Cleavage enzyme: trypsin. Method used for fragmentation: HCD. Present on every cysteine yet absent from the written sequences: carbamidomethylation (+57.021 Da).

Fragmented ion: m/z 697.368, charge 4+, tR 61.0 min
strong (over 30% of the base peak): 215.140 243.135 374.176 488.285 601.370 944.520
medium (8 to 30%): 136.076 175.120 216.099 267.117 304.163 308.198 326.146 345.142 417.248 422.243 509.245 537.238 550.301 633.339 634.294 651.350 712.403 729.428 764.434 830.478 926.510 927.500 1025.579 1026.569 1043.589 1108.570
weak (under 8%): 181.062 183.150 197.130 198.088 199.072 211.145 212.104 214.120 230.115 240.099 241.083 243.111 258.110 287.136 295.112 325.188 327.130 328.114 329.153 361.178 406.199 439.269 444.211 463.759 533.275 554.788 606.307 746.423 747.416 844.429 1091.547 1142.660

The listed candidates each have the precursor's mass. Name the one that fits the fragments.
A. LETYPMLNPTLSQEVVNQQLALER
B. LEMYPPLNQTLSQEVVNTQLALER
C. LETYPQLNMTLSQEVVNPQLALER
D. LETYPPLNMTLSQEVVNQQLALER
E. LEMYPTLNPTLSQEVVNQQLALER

Candidate B: LEMYPPLNQTLSQEVVNTQLALER. Per candidate, the matched b and y ions number 8 for A, 15 for B, 7 for C, 7 for D and 11 for E.

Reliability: 0.99
What each peak is: {"y1": 175.120, "y2": 304.163, "y3": 417.248, "y4": 488.285, "y5": 601.370, "y6": 729.428, "y7": 830.478, "y8": 944.520, "y9": 1043.589, "y10": 1142.660, "b2": 243.135, "b3": 374.176, "b4": 537.238, "b5": 634.294, "b7": 844.429, "y2-NH3": 287.136, "y6-NH3": 712.403, "y8-H2O": 926.510, "y8-NH3": 927.500, "y8-H2O²⁺": 463.759, "y9-H2O": 1025.579, "y9-NH3": 1026.569, "a2": 215.140, "a4": 509.245, "int. PL-CO": 183.150, "int. SQ-H2O": 198.088, "int. PL": 211.145, "int. QT-H2O": 212.104, "int. VN": 214.120, "int. SQ": 216.099, "int. QT": 230.115, "int. QE-H2O": 240.099, "int. NQ": 243.111, "int. QE": 258.110, "int. MY-CO": 267.117, "int. MY": 295.112, "int. PPL": 308.198, "int. PLN": 325.188, "int. SQE-H2O": 327.130, "int. SQE": 345.142, "int. PPLN": 422.243, "int. SQEV": 444.211, "int. PPLNQ": 550.301, "int. PPLNQT": 651.350, "imm Y": 136.076}